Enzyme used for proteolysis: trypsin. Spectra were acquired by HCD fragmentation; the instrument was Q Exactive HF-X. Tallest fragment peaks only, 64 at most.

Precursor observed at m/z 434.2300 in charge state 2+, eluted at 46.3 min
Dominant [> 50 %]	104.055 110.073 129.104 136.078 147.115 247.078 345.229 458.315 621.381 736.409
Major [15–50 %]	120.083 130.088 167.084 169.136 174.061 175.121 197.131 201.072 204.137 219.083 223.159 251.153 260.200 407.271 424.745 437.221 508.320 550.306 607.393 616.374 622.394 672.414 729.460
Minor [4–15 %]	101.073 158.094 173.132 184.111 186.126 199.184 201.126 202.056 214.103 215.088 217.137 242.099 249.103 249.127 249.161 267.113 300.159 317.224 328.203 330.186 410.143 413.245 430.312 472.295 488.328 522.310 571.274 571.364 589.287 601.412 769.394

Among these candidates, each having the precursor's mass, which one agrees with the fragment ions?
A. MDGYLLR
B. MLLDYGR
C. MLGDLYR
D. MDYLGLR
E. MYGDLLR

Answer: D
Count of matched b and y ions: 4 for A, 2 for B, 2 for C, 7 for D and 2 for E.

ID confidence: 98%
Fragment ions:
m/z 175.121: y1
m/z 345.229: y3
m/z 458.315: y4
m/z 621.381: y5
m/z 736.409: y6
m/z 247.078: b2
m/z 410.143: b3
m/z 158.094: y1-NH3
m/z 328.203: y3-NH3
m/z 219.083: a2
m/z 104.055: immonium M
m/z 136.078: immonium Y
Probable co-eluting peptide: HLADLLGK, charge 2, m/z 433.76; its peaks: y1 147.115, y2 204.137, b2 251.153, y3 317.224, y4 430.312, b4 437.221, b5 550.306, y6 616.374, y7 729.460